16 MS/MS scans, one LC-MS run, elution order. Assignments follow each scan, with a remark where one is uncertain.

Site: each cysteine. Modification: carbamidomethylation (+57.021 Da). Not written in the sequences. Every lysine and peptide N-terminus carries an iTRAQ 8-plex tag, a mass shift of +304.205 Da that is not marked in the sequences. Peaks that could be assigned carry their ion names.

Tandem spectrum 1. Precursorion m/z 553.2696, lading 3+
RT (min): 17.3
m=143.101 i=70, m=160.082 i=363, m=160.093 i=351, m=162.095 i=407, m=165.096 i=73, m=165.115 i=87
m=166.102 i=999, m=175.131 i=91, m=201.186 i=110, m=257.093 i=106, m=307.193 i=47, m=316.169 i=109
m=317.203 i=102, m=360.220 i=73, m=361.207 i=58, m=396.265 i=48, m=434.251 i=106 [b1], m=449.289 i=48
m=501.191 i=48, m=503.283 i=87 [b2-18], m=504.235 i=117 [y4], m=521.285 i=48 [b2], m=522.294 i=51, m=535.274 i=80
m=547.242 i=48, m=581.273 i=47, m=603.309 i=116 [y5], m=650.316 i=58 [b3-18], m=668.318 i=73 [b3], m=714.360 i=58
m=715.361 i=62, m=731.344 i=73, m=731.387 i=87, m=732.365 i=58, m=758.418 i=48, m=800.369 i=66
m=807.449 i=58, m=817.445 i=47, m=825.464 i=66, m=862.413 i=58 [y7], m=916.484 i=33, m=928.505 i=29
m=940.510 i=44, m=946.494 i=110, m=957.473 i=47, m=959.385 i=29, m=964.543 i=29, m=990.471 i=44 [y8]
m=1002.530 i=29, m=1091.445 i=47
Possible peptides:
1) ESM[+15.9949]QMQVEAER - 90%
Monoisotopic mass: 1656.7754 Da | From protein: Band 7 domain-containing protein (STOML2, A0ABI7WXV1)

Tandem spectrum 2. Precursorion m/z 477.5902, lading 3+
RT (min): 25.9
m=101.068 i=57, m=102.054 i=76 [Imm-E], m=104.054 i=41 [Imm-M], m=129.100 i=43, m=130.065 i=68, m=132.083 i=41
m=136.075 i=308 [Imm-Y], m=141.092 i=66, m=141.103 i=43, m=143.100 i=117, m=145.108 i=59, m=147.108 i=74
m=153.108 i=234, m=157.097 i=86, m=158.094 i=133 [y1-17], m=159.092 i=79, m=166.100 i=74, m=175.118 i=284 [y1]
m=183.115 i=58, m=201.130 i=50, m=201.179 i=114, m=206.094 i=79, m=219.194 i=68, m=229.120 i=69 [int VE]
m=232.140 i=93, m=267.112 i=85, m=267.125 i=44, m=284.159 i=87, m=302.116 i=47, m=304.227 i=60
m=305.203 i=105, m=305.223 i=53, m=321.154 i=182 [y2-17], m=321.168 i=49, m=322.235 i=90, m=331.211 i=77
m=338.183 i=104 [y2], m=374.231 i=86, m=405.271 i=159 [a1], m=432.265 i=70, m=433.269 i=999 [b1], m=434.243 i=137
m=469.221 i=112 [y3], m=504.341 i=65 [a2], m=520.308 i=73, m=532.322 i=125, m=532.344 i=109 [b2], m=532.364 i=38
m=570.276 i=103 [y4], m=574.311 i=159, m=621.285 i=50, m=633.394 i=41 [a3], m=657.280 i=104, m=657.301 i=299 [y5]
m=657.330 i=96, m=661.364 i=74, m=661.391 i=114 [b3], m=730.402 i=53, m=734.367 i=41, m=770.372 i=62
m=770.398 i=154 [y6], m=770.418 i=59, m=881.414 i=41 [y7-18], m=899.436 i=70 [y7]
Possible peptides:
1) QVELSTMYR - 99%
Monoisotopic mass: 1429.7542 Da | From protein: Glutamate receptor (GRIN1, A0ABI8AL82)

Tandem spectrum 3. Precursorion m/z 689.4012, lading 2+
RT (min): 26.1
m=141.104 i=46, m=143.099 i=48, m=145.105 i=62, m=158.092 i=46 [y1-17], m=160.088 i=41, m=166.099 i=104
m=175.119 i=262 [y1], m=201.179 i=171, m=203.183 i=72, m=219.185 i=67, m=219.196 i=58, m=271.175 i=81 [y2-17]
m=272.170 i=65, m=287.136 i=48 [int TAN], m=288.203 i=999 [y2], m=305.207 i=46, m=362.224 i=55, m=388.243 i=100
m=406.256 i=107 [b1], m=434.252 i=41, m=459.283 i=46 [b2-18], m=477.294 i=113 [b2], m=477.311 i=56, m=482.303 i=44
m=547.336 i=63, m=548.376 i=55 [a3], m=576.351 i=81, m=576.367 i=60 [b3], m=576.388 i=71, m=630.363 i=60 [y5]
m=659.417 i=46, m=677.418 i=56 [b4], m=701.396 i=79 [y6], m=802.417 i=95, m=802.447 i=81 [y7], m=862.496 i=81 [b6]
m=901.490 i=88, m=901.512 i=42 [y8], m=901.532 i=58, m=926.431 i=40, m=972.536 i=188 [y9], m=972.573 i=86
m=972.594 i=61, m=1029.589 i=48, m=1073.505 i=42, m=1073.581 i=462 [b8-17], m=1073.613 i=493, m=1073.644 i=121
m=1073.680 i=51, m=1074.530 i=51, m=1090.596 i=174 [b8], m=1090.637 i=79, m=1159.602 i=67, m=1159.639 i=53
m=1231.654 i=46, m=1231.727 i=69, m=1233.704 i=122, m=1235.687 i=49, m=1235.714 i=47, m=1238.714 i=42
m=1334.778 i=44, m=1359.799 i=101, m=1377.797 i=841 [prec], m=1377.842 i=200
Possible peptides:
1) TAVTANLDIR - 99%
Monoisotopic mass: 1376.7930 Da | From protein: Cell adhesion molecule L1 like (CHL1, A0ABI7W185)

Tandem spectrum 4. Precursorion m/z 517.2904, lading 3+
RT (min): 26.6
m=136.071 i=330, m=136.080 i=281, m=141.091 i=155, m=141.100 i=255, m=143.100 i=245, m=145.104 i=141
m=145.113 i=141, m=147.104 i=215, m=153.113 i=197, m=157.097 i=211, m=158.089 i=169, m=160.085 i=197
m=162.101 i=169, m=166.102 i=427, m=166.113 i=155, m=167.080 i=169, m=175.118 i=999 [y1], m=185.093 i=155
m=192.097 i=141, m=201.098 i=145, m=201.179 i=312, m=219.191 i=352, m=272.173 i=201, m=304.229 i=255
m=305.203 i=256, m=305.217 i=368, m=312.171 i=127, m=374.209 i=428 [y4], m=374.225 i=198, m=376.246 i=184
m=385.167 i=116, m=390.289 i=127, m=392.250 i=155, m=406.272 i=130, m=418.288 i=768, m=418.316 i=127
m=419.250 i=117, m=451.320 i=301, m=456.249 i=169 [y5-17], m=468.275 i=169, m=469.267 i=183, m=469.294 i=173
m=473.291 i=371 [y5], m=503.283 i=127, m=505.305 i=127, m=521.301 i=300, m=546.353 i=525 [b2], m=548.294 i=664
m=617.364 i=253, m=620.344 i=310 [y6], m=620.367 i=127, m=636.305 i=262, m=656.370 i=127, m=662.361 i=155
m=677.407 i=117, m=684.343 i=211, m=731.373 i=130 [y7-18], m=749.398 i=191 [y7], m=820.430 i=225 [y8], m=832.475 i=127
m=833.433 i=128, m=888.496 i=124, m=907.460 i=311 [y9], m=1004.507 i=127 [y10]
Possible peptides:
1) LQPSAEFVGAAR - 99%
Monoisotopic mass: 1548.8567 Da | From protein: 2'-5' oligoadenylate synthase (OAS3, A0ABI7XW00)

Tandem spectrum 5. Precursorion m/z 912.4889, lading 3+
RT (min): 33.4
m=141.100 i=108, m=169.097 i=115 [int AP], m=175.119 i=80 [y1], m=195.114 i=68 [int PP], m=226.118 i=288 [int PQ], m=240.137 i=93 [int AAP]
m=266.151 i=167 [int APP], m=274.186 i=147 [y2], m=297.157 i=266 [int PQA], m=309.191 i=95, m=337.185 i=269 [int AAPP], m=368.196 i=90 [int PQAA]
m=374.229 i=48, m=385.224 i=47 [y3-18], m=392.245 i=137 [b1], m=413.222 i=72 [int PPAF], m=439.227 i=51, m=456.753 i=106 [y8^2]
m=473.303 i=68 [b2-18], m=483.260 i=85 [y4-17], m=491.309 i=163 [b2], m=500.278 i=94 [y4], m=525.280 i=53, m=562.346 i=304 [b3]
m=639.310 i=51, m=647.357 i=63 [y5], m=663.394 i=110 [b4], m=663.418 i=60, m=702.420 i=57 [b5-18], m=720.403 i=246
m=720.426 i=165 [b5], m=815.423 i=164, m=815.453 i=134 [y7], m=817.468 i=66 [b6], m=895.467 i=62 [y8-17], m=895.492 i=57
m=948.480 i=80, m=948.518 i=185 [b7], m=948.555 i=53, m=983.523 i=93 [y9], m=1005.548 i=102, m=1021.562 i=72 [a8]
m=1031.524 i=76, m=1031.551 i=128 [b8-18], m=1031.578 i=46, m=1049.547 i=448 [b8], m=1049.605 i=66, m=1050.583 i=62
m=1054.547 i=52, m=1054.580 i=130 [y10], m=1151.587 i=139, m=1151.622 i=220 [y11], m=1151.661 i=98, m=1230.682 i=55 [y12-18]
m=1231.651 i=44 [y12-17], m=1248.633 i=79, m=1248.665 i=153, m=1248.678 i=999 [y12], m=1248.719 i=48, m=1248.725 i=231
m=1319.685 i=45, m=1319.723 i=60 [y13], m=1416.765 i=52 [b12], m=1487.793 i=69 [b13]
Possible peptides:
1) SVATGPMTPQAAAPPAAPPAFPEVR - 99%
Monoisotopic mass: 2734.4419 Da | From protein: G protein-regulated inducer of neurite outgrowth C-terminal domain-containing protein (GPRIN1, A0ABI7ZHQ7)

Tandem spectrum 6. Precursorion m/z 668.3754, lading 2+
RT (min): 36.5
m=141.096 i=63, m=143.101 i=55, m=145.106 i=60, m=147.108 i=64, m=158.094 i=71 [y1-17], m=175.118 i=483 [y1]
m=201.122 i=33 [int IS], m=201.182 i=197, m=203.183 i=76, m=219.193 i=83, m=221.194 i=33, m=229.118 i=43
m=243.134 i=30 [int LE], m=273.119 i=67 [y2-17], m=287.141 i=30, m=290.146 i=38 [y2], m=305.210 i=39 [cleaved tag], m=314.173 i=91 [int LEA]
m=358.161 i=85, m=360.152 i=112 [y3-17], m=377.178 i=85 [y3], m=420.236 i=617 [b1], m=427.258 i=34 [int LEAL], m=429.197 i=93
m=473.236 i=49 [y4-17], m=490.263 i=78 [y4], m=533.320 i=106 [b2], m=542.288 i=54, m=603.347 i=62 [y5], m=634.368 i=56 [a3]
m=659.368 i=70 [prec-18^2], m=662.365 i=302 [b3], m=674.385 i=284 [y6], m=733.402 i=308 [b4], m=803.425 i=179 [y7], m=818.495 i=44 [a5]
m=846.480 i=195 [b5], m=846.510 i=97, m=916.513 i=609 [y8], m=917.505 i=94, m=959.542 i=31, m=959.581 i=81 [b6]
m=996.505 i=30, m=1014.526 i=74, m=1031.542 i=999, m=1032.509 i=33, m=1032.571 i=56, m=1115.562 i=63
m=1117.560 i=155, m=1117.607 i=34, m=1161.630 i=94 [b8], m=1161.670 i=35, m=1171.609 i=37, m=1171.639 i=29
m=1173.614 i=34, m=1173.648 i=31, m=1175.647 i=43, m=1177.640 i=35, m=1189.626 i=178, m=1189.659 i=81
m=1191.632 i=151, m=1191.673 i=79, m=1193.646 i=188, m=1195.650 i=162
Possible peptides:
1) DLEALISDR - 99%
Monoisotopic mass: 1334.7348 Da | From protein: Phosphoglucomutase 1 (PGM1, A0ABI7YEA0)

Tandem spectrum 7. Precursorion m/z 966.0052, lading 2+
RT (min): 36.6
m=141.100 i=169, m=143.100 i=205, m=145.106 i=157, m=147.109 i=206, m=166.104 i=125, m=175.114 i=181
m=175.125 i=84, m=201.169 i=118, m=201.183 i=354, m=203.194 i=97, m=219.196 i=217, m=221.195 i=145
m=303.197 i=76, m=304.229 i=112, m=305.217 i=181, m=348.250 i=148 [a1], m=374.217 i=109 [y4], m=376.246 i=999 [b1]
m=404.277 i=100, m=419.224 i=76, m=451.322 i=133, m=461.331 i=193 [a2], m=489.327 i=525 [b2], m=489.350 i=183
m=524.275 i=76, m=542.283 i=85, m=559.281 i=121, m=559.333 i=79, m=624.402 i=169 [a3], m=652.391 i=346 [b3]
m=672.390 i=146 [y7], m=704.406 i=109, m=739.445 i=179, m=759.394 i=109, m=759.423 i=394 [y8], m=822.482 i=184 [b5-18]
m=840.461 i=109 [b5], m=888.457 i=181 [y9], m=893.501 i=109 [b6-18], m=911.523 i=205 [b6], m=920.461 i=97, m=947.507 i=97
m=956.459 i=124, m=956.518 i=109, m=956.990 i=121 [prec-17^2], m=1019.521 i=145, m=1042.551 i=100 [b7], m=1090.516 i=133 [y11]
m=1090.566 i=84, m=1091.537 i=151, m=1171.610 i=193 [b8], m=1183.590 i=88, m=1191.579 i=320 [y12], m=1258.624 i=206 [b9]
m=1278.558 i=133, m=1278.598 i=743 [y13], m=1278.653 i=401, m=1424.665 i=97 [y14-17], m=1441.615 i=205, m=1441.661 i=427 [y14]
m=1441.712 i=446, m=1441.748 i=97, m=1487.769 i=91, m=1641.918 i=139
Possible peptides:
1) ALYSTAMESIQGGAAR with an M+1 precursor - 90%
Monoisotopic mass: 1928.9933 Da

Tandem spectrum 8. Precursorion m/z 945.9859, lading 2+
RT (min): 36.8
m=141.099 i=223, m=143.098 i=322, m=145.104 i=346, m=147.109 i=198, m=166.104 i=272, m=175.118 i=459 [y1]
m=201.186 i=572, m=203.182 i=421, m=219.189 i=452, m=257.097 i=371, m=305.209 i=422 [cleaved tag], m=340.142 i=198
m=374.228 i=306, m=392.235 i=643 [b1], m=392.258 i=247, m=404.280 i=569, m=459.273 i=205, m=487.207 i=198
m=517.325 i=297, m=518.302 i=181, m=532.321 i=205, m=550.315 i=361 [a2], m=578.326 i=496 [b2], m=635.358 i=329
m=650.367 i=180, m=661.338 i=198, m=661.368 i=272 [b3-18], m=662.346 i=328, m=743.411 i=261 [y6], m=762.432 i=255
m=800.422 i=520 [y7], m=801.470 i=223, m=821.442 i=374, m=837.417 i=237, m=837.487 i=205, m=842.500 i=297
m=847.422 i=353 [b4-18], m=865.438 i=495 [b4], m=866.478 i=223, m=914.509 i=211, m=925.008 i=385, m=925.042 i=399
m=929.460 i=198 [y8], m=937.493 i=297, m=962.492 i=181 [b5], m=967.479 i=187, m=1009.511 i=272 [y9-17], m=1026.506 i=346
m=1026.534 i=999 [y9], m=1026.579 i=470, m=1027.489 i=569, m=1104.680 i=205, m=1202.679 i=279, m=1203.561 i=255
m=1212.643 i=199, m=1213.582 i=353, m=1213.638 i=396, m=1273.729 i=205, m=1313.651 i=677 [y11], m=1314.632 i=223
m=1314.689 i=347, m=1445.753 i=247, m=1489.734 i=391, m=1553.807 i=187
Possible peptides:
1) SWTWPEGPEQTLR - 99%
Monoisotopic mass: 1889.9579 Da | From protein: Ig-like domain-containing protein (ICAM5, A0ABI7Z9L0)

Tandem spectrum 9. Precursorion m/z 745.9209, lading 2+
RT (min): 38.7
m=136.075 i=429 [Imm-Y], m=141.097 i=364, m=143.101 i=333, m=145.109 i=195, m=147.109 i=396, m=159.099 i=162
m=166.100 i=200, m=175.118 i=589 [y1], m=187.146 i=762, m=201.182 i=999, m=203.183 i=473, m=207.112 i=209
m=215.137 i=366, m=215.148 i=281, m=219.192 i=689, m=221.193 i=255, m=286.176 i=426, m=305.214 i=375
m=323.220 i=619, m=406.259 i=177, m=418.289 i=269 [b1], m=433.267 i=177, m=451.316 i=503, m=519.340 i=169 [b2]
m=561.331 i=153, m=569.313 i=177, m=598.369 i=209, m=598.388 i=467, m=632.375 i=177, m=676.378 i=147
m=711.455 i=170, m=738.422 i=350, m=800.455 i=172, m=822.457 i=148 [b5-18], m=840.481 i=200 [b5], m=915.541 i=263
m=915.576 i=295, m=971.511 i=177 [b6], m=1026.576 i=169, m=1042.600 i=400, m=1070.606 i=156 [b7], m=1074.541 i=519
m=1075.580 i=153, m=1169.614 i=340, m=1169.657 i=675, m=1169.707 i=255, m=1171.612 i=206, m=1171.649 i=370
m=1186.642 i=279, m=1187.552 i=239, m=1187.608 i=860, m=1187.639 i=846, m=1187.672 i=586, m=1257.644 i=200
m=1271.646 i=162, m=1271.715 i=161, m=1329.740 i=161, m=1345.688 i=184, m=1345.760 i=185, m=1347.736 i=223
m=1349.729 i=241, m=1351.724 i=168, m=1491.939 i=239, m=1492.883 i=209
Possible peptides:
1) LTYGTMVFVR - 90%
Monoisotopic mass: 1489.8270 Da | From protein: Acyl-coenzyme A oxidase (ACOX1, A0ABI8AGI4)

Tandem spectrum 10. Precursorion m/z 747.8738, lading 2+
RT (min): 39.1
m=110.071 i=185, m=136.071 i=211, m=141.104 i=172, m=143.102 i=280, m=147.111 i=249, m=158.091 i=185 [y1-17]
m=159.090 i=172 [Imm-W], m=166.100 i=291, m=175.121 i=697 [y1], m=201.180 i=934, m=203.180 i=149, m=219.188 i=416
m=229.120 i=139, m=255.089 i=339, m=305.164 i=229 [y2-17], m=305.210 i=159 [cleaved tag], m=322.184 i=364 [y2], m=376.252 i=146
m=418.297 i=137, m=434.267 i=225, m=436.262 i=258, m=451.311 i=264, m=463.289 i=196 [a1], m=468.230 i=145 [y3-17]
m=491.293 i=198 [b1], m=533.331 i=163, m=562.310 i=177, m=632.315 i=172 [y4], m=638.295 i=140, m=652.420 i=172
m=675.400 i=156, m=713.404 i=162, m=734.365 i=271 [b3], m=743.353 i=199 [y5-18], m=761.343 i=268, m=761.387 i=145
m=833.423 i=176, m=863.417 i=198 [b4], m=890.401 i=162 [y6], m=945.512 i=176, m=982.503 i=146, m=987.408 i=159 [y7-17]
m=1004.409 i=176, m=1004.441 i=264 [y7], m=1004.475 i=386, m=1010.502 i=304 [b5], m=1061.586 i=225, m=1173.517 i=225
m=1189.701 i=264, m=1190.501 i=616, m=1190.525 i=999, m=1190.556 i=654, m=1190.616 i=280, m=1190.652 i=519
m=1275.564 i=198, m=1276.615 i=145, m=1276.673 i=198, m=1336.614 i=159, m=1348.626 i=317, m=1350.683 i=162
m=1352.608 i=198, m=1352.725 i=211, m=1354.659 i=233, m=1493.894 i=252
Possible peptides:
1) WNEEFYFR - 99%
Monoisotopic mass: 1493.7246 Da | From protein: HECT-type E3 ubiquitin transferase (NEDD4L, A0ABI7Y7N2)

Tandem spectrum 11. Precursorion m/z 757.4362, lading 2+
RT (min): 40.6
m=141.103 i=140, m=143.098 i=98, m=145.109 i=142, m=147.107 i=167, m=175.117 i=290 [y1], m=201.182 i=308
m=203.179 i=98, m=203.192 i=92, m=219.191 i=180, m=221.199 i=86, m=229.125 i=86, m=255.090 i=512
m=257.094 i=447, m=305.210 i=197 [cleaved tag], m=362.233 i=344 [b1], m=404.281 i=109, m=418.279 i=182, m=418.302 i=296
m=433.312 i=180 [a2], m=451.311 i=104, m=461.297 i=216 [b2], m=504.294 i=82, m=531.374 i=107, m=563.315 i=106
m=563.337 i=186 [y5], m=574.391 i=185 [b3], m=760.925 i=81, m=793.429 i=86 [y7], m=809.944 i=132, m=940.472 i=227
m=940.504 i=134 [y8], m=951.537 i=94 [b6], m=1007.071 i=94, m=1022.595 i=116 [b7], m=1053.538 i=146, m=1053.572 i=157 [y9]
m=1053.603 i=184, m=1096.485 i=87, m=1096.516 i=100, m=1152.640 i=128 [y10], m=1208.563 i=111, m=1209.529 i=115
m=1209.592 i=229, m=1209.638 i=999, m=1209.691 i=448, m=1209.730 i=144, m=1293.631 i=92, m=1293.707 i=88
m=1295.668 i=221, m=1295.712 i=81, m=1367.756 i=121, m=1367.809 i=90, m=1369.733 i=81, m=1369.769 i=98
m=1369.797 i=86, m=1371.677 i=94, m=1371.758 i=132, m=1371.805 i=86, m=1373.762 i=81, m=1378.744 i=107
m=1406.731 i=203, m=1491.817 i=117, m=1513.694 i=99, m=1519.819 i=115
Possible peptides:
1) GVIFTEAFVAR - 99%
Monoisotopic mass: 1512.8607 Da | From protein: E3 UFM1-protein ligase 1 (UFL1, A0ABI7WWA1)

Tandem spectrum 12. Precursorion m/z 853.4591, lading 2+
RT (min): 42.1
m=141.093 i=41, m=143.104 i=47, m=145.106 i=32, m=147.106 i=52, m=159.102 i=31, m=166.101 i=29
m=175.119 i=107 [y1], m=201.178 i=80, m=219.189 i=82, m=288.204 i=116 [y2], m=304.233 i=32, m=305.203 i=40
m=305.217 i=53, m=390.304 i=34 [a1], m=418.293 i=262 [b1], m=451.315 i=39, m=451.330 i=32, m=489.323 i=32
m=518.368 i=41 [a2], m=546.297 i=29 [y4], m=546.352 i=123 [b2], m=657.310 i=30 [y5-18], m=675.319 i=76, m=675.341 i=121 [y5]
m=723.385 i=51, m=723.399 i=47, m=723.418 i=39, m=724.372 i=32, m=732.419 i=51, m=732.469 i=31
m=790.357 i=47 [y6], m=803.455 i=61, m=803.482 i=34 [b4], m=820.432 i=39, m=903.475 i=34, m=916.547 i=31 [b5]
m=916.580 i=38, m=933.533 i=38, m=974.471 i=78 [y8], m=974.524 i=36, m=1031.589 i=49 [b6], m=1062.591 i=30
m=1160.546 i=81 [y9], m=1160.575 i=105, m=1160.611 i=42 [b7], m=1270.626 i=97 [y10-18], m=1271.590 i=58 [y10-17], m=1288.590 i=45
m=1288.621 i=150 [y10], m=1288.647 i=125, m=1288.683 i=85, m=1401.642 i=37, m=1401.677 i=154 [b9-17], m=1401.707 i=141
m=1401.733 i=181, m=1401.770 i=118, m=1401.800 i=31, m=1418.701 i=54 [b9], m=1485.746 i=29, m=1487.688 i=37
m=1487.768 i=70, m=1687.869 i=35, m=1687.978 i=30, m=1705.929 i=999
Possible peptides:
1) LQWAIDEEELR - 99%
Monoisotopic mass: 1704.8990 Da | From protein: Pleckstrin and Sec7 domain containing (PSD, A0ABI7X9S0)

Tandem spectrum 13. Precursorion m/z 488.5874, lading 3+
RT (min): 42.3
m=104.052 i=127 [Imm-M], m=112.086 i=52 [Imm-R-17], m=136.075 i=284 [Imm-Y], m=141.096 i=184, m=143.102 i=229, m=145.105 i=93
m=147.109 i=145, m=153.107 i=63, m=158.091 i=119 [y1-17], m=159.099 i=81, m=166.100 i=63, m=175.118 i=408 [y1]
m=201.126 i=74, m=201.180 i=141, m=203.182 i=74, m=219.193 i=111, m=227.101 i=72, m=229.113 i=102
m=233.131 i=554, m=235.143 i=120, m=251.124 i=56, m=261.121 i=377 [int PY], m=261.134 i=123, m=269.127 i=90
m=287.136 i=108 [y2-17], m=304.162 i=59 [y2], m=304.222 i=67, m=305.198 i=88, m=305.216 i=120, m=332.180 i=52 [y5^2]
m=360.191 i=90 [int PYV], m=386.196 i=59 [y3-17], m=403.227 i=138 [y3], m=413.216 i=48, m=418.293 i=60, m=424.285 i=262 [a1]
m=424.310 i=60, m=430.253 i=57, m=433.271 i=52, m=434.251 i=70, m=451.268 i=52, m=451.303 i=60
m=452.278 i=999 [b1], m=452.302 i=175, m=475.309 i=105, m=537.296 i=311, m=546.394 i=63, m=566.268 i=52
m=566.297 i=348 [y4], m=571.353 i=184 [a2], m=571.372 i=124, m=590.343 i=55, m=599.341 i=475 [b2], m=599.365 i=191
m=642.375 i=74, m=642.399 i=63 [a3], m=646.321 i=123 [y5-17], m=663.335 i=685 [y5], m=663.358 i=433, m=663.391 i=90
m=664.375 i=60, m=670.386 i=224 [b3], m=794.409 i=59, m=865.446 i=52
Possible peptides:
1) FFAMPYVER - 90%
Monoisotopic mass: 1462.7586 Da | From protein: Large ribosomal subunit protein uL29m (MRPL47, A0ABI7XWM6)

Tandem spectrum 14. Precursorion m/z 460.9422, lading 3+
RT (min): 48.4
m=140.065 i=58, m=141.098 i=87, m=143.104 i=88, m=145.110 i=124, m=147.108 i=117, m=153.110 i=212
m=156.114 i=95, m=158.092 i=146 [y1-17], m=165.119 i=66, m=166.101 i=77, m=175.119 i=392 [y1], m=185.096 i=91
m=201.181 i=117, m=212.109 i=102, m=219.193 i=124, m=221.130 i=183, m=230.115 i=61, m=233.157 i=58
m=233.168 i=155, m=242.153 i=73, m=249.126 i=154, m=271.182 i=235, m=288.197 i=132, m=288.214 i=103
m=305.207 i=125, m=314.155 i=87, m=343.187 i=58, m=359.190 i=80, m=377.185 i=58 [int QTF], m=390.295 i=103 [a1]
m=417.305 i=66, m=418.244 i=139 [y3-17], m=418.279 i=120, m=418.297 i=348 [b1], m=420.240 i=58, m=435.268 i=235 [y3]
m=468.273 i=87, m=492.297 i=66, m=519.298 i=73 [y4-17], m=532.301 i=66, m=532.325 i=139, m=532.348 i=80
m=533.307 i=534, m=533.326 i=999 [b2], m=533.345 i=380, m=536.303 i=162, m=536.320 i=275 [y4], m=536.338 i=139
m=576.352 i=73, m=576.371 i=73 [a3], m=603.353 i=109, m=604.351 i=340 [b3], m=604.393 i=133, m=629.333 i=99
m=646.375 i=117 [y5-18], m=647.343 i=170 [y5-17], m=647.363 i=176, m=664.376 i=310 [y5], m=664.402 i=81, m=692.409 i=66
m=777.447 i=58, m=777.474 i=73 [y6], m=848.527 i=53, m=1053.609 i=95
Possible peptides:
1) LDALQTFIR - 99%
Monoisotopic mass: 1379.8080 Da | From protein: Calcium dependent secretion activator (CADPS, A0ABI7XQ34)

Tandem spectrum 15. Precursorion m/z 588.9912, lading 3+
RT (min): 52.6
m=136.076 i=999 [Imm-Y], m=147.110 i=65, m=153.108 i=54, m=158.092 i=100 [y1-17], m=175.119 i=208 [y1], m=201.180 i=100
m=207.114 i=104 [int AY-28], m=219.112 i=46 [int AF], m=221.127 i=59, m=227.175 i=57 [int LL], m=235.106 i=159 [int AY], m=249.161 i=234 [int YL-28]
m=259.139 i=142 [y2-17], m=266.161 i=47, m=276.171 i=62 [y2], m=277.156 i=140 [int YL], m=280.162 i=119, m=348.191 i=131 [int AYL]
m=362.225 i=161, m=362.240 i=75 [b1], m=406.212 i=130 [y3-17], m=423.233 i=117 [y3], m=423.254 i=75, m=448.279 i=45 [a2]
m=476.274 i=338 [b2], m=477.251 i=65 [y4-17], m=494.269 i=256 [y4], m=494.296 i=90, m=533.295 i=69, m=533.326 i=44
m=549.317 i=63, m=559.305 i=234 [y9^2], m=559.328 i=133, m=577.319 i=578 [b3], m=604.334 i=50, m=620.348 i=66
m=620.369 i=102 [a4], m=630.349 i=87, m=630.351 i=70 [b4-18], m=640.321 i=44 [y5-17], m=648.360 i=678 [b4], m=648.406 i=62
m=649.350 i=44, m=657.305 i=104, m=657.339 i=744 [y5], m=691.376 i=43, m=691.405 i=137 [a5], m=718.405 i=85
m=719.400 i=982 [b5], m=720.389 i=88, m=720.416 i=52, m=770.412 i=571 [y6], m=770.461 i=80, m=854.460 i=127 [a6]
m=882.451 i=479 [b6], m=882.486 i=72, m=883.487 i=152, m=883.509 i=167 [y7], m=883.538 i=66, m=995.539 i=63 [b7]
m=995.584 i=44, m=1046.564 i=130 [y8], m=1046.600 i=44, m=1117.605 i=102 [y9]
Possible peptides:
1) GNTAAYLLYAFTR - 99%
Monoisotopic mass: 1763.9513 Da | From protein: Arginine--tRNA ligase, cytoplasmic (WWC1, A0ABI7YVE8)

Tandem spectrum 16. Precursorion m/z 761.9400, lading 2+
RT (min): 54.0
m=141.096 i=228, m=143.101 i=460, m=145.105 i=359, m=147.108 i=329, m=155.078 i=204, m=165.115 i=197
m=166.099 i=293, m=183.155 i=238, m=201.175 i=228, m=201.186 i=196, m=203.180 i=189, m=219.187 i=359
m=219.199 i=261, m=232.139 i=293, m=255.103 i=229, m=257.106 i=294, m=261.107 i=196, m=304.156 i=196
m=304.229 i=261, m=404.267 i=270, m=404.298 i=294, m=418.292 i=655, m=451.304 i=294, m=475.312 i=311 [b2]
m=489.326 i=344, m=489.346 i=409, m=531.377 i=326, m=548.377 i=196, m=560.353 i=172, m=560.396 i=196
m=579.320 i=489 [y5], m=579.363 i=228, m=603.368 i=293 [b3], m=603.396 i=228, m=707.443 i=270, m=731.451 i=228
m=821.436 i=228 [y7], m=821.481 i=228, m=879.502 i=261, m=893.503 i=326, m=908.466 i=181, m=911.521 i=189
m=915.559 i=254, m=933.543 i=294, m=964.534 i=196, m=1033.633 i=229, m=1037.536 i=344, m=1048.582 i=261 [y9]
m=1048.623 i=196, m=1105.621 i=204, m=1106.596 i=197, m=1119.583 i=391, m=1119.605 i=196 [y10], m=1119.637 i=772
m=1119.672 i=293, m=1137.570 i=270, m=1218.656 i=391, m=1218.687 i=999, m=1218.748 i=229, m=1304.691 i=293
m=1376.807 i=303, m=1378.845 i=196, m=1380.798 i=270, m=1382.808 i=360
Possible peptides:
1) VAQVLEGFISR - 65%

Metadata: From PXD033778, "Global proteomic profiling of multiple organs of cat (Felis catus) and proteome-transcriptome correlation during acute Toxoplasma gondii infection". Organism(s): Felis catus. Digested with trypsin. The experiment used TripleTOF 5600 as its mass spectrometer.